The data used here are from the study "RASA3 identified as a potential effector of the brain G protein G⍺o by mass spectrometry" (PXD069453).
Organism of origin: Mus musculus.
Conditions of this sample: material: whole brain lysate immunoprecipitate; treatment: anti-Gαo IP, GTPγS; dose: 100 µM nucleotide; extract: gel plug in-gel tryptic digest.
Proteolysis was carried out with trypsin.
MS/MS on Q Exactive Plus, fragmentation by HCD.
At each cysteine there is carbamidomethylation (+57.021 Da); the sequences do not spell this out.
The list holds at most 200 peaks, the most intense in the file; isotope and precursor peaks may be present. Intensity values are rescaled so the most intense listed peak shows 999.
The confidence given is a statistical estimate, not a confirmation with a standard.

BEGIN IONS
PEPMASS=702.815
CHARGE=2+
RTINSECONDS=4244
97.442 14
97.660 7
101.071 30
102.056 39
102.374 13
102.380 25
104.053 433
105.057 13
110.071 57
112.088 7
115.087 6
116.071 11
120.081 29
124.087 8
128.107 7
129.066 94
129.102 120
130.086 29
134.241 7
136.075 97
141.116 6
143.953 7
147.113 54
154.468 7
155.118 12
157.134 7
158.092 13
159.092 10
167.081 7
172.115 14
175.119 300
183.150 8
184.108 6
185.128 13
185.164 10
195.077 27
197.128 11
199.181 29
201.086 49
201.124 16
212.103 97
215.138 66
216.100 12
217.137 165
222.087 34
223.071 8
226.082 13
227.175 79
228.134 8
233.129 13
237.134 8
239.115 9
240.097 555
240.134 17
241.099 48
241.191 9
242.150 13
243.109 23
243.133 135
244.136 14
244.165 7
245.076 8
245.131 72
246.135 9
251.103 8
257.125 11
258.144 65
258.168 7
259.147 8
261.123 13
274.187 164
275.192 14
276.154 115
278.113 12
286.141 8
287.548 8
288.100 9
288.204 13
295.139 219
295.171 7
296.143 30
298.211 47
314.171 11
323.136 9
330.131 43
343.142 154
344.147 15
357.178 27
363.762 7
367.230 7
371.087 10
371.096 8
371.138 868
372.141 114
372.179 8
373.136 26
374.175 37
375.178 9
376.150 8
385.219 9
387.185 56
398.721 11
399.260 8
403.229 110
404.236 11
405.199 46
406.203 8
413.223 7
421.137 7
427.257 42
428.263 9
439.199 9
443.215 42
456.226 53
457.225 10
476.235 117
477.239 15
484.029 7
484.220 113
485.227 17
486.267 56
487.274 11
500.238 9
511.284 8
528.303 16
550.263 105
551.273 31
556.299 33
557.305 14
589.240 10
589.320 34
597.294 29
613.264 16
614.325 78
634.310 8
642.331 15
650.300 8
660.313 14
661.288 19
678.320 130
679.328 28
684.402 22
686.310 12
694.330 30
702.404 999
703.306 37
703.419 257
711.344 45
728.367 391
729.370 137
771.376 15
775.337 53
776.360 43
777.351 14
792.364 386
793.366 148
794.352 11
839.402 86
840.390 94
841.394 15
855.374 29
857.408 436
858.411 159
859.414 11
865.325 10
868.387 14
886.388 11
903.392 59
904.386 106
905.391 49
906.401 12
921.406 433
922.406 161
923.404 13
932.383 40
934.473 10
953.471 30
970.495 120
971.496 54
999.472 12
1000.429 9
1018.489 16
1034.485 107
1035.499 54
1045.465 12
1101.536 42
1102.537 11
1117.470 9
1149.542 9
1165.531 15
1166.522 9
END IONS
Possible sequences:
#1 (-17.03)-QQMLENQM(+15.99)EVR (confidence 99%)
Modified residues: cyclisation to pyroglutamate on the N-terminus and oxidation on M8
Elemental formula: C56H93N17O21S2
Matched intensity: 62%
Cleavages seen: 9 of 10
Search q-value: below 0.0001
Protein: Spectrin beta chain, non-erythrocytic 1 (Sptbn1, Q62261)
Location: 1422-1432
Neutral mass: 1403.615 Da
Order not fixed by the main ion series: Q1-Q2
Labelled peaks: 101.071: Q immonium, 102.056: E immonium, 104.053: M immonium, 105.057: M immonium 13C, 112.088: R-NH3 immonium, 158.092: y1-NH3, 175.119: y1, 212.103: a2, 215.138: internal LE-CO, 217.137: internal ML-CO, 222.087: b2-H2O, 223.071: b2-NH3, 240.097: b2, 241.099: b2 13C, 243.109: internal NQ, 243.133: internal LE, 244.136: internal LE 13C, 245.131: internal ML, 246.135: internal ML 13C, 274.187: y2, 275.192: y2 13C, 343.142: a3, 344.147: a3 13C, 357.178: internal LEN, 371.138: b3, 372.141: b3 13C, 374.175: internal MLE, 375.178: internal MLE 13C, 376.150: internal M(+15.99)EV, 385.219: y3-H2O, 403.229: y3, 404.236: y3 13C, 456.226: a4, 457.225: a4 13C, 484.220: b4, 485.227: b4 13C, 486.267: y4-CH4SO, 487.274: y4-CH4SO 13C, 550.263: y4, 613.264: b5, 614.325: y5-CH4SO, 660.313: y5-H2O, 678.320: y5, 679.328: y5 13C, 728.367: y6-CH4SO, 729.370: y6-CH4SO 13C, 775.337: y6-NH3, 792.364: y6, 793.366: y6 13C, 857.408: y7-CH4SO, 858.411: y7-CH4SO 13C, 859.414: y7-CH4SO 13C2, 903.392: y7-H2O, 904.386: y7-NH3, 905.391: y7-NH3 13C, 906.401: y7-NH3 13C2, 921.406: y7, 922.406: y7 13C, 923.404: y7 13C2, 970.495: y8-CH4SO, 971.496: y8-CH4SO 13C, 1034.485: y8, 1101.536: y9-CH4SO, 1102.537: y9-CH4SO 13C, 1165.531: y9